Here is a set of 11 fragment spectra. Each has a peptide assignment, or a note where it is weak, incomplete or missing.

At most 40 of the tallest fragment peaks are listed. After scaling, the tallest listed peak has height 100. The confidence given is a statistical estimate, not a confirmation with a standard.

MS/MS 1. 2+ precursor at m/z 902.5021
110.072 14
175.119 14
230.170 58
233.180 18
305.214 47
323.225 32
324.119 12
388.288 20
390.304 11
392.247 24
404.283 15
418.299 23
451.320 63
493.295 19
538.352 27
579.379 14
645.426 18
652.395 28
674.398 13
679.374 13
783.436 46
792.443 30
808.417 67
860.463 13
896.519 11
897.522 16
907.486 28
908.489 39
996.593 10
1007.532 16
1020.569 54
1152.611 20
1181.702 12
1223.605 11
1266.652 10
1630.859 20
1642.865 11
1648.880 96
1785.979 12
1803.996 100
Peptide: [TMTpro]-STWEVIMNSK[TMTpro] with an M+1 precursor
ID confidence: 0.99
Theoretical neutral mass: 1801.9894 Da; Share of listed intensity explained: 44%; Order not shown by the fragments: none
Fragment annotation: 451.320 [y1+], 538.352 [y2+], 652.395 [y3+], 783.436 [y4+], 896.519 [y5+], 392.247 [b1+], 493.295 [b2+], 679.374 [b3+], 808.417 [b4+], 907.486 [b5+], 1020.569 [b6+], 305.214 [cleaved tag], 897.522 [y5+ isotope], 908.489 [b5+ isotope]

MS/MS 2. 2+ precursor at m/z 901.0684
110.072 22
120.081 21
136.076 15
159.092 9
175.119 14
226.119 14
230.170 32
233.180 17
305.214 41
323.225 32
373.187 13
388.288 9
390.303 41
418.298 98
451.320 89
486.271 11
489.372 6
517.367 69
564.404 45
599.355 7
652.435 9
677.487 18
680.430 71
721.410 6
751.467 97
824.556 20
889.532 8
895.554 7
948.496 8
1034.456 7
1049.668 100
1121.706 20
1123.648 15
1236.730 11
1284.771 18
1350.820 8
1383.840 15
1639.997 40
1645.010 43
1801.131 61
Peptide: [TMTpro]-IVYAPQFILK[TMTpro] with an M+1 precursor
ID confidence: 0.99
Theoretical neutral mass: 1799.1206 Da; Share of listed intensity explained: 68%; Order not shown by the fragments: P5-Q6
Fragment annotation: 451.320 [y1+], 564.404 [y2+], 677.487 [y3+], 824.556 [y4+], 1049.668 [y6+], 418.298 [b1+], 517.367 [b2+], 680.430 [b3+], 751.467 [b4+], 1123.648 [b7+], 1236.730 [b8+], 390.303 [a1+], 489.372 [a2+], 652.435 [a3+], 226.119 [int. PQ], 373.187 [int. PQF], 486.271 [int. PQFI], 599.355 [int. PQFIL], 120.081 [imm. F], 136.076 [imm. Y], 305.214 [cleaved tag]

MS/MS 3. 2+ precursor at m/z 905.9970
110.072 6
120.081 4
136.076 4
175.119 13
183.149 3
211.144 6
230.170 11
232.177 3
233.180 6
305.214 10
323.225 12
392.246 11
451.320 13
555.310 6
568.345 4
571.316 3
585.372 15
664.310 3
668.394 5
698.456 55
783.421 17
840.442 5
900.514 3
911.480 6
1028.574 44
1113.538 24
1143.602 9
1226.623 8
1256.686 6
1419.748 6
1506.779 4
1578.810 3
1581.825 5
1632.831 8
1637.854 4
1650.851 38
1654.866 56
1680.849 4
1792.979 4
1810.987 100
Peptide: [TMTpro]-SYLN[Deamidated]GASDIPLISR
ID confidence: 0.99
Theoretical neutral mass: 1809.9797 Da; Share of listed intensity explained: 66%; Order not shown by the fragments: S7-D8, P10-S13
Fragment annotation: 175.119 [y1+], 585.372 [y5+], 698.456 [y6+], 900.514 [y8+], 1028.574 [y10+], 1143.602 [y11+], 1256.686 [y12+], 1419.748 [y13+], 392.246 [b1+], 555.310 [b2+], 668.394 [b3+], 783.421 [b4+], 840.442 [b5+], 911.480 [b6+], 1113.538 [b8+], 1226.623 [b9+], 568.345 [y5-NH3+], 1810.987 [p+], 183.149 [int. IP-CO], 211.144 [int. IP], 136.076 [imm. Y], 305.214 [cleaved tag]

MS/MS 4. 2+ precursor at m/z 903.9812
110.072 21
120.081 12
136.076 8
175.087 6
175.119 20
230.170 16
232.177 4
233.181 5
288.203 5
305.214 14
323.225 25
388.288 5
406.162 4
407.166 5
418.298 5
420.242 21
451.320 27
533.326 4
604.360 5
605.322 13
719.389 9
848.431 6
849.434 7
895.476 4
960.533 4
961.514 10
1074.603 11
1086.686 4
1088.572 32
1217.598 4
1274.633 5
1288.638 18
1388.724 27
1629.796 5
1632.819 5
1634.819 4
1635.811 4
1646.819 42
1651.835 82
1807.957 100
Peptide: [TMTpro]-DLADELLW[Oxidation]VQER
ID confidence: 0.70
Fragment annotation: 175.119 [y1+], 1088.572 [y8+], 1274.633 [y10+], 420.242 [b1+], 533.326 [b2+], 604.360 [b3+], 719.389 [b4+], 848.431 [b5+], 961.514 [b6+], 1074.603 [b7+], 895.476 [p-NH3++], 305.214 [cleaved tag], 849.434 [b5+ isotope]

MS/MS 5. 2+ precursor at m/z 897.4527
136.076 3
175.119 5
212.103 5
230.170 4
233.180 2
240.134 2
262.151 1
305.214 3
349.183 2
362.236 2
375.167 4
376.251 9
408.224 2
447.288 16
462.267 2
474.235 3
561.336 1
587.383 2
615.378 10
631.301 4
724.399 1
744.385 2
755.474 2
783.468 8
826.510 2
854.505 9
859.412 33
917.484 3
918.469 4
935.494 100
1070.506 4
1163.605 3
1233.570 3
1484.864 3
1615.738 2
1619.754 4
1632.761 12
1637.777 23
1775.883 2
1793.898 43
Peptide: [TMTpro]-GGD[Dehydrated]DLDPNYVLSSR
ID confidence: 0.45
Alternatives: [TMTpro]-GGDD[Dehydrated]LDPNYVLSSR 0.45
These differ only in where the modification sits.
Fragment annotation for the leading candidate: 175.119 [y1+], 262.151 [y2+], 349.183 [y3+], 462.267 [y4+], 561.336 [y5+], 724.399 [y6+], 935.494 [y8+], 1163.605 [y10+], 362.236 [b1+], 631.301 [b4+], 744.385 [b5+], 859.412 [b6+], 1070.506 [b8+], 1233.570 [b9+], 917.484 [y8-H2O+], 918.469 [y8-NH3+], 1793.898 [p+], 212.103 [int. PN], 375.167 [int. PNY], 474.235 [int. PNYV], 136.076 [imm. Y], 305.214 [cleaved tag]

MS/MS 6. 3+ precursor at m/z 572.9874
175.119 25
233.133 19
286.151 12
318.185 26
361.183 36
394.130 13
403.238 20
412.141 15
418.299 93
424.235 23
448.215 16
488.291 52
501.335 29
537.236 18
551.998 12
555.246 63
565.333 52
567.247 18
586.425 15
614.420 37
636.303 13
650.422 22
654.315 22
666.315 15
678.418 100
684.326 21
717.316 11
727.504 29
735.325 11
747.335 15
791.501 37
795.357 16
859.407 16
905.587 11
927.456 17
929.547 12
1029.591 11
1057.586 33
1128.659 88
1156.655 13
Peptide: [TMTpro]-LM[Oxidation]LLLEVISGER with an aluminium ion in place of three protons (+23.958 Da); the site is not settled
ID confidence: 0.90
Fragment annotation: 175.119 [y1+], 361.183 [y3+], 448.215 [y4+], 418.299 [b1+], 565.333 [b2+], 678.418 [b3+], 791.501 [b4+], 1057.586 [b6+], 1156.655 [b7+], 286.151 [y2-H2O+], 795.357 [y7-H2O+], 501.335 [b2-CH4SO+], 614.420 [b3-CH4SO+], 727.504 [b4-CH4SO+], 650.422 [a3+], 1029.591 [a6+], 1128.659 [a7+]

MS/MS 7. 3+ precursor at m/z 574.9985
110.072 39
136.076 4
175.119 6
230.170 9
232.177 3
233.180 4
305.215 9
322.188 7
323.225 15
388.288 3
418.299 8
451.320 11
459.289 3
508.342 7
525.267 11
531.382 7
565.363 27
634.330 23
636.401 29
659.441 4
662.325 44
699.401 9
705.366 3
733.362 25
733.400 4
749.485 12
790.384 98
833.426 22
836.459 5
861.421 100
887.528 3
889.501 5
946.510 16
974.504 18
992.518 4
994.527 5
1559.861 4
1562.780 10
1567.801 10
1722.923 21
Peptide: [TMTpro]-M[Dioxidation]GHAGAIIAGGK[TMTpro]
ID confidence: 0.85
Theoretical neutral mass: 1721.9744 Da; Share of listed intensity explained: 77%; Order not shown by the fragments: M1-G2
Fragment annotation: 451.320 [y1+], 508.342 [y2+], 565.363 [y3+], 636.401 [y4+], 749.485 [y5+], 525.267 [b2+], 662.325 [b3+], 733.362 [b4+], 790.384 [b5+], 861.421 [b6+], 974.504 [b7+], 634.330 [a3+], 705.366 [a4+], 833.426 [a6+], 946.510 [a7+], 110.072 [imm. H], 305.215 [cleaved tag]

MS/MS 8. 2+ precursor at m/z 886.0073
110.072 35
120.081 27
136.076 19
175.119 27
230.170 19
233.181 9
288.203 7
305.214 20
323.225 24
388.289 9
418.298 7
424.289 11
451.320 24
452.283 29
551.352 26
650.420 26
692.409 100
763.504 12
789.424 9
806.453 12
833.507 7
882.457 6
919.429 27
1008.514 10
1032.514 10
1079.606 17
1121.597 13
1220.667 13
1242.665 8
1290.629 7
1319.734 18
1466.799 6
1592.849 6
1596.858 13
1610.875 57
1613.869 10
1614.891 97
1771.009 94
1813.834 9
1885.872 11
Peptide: [TMTpro]-FVVLSN[Deamidated]NYLQIR
ID confidence: 0.65
Alternatives: [TMTpro]-FVVLSNN[Deamidated]YLQIR 0.20
These differ only in where the modification sits.
Fragment annotation for the leading candidate: 175.119 [y1+], 288.203 [y2+], 692.409 [y5+], 806.453 [y6+], 1008.514 [y8+], 1121.597 [y9+], 1220.667 [y10+], 1319.734 [y11+], 452.283 [b1+], 551.352 [b2+], 650.420 [b3+], 763.504 [b4+], 1079.606 [b7+], 1242.665 [b8+], 789.424 [y6-NH3+], 1466.799 [b10-NH3+], 424.289 [a1+], 1771.009 [p+], 120.081 [imm. F], 136.076 [imm. Y], 305.214 [cleaved tag]

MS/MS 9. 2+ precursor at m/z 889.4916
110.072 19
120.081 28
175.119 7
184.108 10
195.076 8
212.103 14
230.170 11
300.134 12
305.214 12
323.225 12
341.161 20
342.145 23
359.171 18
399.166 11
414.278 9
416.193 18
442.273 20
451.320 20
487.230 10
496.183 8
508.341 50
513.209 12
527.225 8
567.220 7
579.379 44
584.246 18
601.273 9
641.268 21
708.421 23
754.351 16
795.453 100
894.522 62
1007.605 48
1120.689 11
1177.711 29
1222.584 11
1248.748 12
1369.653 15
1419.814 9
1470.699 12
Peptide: NPFGNAGLLVSEAGK[TMTpro]
ID confidence: 0.99
Theoretical neutral mass: 1776.9695 Da; Share of listed intensity explained: 81%; Order not shown by the fragments: N1-P2
Fragment annotation: 451.320 [y1+], 508.341 [y2+], 579.379 [y3+], 708.421 [y4+], 795.453 [y5+], 894.522 [y6+], 1007.605 [y7+], 1120.689 [y8+], 1177.711 [y9+], 1248.748 [y10+], 1419.814 [y12+], 212.103 [b2+], 359.171 [b3+], 416.193 [b4+], 601.273 [b6+], 195.076 [b2-NH3+], 341.161 [b3-H2O+], 342.145 [b3-NH3+], 399.166 [b4-NH3+], 513.209 [b5-NH3+], 584.246 [b6-NH3+], 641.268 [b7-NH3+], 754.351 [b8-NH3+], 184.108 [a2+], 487.230 [int. PFGNA], 120.081 [imm. F], 305.214 [cleaved tag]

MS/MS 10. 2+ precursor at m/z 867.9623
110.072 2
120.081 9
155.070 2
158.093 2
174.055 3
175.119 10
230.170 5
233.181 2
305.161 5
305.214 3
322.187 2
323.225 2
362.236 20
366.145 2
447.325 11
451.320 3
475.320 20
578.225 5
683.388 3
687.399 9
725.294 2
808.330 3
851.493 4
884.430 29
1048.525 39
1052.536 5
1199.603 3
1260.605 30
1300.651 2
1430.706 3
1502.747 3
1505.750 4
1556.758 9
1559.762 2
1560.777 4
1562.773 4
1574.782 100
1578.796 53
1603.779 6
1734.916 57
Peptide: [TMTpro]-GIPDFW[Dioxidation]FTIFR
ID confidence: 0.90
Theoretical neutral mass: 1733.9102 Da; Share of listed intensity explained: 55%; Order not shown by the fragments: P3-D4, F5-W6
Fragment annotation: 175.119 [y1+], 322.187 [y2+], 683.388 [y5+], 1048.525 [y7+], 1260.605 [y9+], 362.236 [b1+], 475.320 [b2+], 687.399 [b4+], 1052.536 [b6+], 1199.603 [b7+], 1300.651 [b8+], 158.093 [y1-NH3+], 305.161 [y2-NH3+], 884.430 [y6-NH3+], 447.325 [a2+], 1734.916 [p+], 366.145 [int. FW[Dioxidation]], 578.225 [int. PDFW[Dioxidation]], 725.294 [int. PDFW[Dioxidation]F], 120.081 [imm. F], 305.214 [cleaved tag]

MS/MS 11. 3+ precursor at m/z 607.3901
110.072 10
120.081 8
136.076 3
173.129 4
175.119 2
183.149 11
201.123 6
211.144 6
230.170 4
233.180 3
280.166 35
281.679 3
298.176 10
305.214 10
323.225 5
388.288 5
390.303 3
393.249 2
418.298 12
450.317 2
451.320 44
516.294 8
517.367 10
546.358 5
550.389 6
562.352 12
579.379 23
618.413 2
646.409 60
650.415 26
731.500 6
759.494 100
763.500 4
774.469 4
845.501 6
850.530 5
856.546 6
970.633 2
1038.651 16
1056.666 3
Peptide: [TMTpro]-LVELPLSLAQK[TMTpro] with an M+1 precursor
ID confidence: 0.99
Theoretical neutral mass: 1818.1476 Da; Share of listed intensity explained: 84%; Order not shown by the fragments: none
Fragment annotation: 451.320 [y1+], 579.379 [y2+], 650.415 [y3+], 763.500 [y4+], 850.530 [y5+], 418.298 [b1+], 517.367 [b2+], 646.409 [b3+], 759.494 [b4+], 856.546 [b5+], 1056.666 [b7+], 562.352 [y2-NH3+], 281.679 [y2-NH3++], 1038.651 [b7-H2O+], 390.303 [a1+], 618.413 [a3+], 731.500 [a4+], 173.129 [int. LS-CO], 183.149 [int. LP-CO], 201.123 [int. LS], 211.144 [int. LP], 280.166 [int. PLS-H2O], 298.176 [int. PLS], 305.214 [cleaved tag]

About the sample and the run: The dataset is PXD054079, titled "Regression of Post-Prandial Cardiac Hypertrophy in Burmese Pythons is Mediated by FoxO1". Species: Python bivittatus. Protease used: trypsin. Mass spectrometer: Q Exactive HF-X. These are deconvoluted peaks, so an ion of higher charge, the precursor included, can appear at its 1+ m/z.